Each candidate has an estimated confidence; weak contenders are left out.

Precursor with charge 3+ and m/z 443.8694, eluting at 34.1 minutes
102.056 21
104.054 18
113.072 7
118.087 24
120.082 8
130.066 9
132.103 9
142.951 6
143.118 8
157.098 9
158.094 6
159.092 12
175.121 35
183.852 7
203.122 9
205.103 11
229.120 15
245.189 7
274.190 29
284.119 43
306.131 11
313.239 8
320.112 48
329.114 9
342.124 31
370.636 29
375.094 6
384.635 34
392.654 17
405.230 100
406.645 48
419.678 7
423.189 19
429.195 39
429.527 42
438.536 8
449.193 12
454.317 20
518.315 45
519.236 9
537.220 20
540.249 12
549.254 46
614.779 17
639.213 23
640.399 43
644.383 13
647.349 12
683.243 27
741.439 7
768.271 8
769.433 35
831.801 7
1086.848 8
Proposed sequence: TMSLPDELMVR with a calcium ion in place of two protons (+37.947 Da) (unlocalised)
Reliability: 0.90
From protein: Tyrosine--tRNA ligase (tyrS, A0A1M6F513) | Position in protein: 252-262
Identified fragments:
102.056 21 immonium E
104.054 18 immonium M
113.072 7 unknown
118.087 24 unknown
120.082 8 unknown
130.066 9 unknown
132.103 9 unknown
142.951 6 unknown
143.118 8 unknown
157.098 9 unknown
158.094 6 y1-NH3
159.092 12 unknown
175.121 35 y1
183.852 7 unknown
203.122 9 y3++
205.103 11 a2
229.120 15 unknown
245.189 7 unknown
274.190 29 y2
284.119 43 unknown
306.131 11 unknown
313.239 8 unknown
320.112 48 unknown
329.114 9 unknown
342.124 31 unknown
370.636 29 unknown
375.094 6 unknown
384.635 34 unknown
392.654 17 unknown
405.230 100 y3
406.645 48 unknown
419.678 7 unknown
423.189 19 unknown
429.195 39 unknown
429.527 42 unknown
438.536 8 unknown
449.193 12 y7++
454.317 20 unknown
518.315 45 y4
519.236 9 unknown
537.220 20 unknown
540.249 12 y9-H2O++
549.254 46 y9++
614.779 17 y10++
639.213 23 unknown
640.399 43 unknown
644.383 13 unknown
647.349 12 y5
683.243 27 b6
741.439 7 unknown
768.271 8 unknown
769.433 35 unknown
831.801 7 unknown
1086.848 8 unknown

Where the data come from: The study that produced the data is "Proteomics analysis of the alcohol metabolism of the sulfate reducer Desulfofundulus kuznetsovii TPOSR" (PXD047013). The sample originates from Desulfofundulus sp. TPOSR. Recorded for this sample: strain: TPOSR (DSM 110707); genome: GCF_011393055.1; material: cells; treatment: lactate (20 mM) as electron donor; time: mid-exponential phase. The digesting enzyme was trypsin. For these measurements the instrument was Orbitrap Exploris 480 and fragmentation was done by HCD.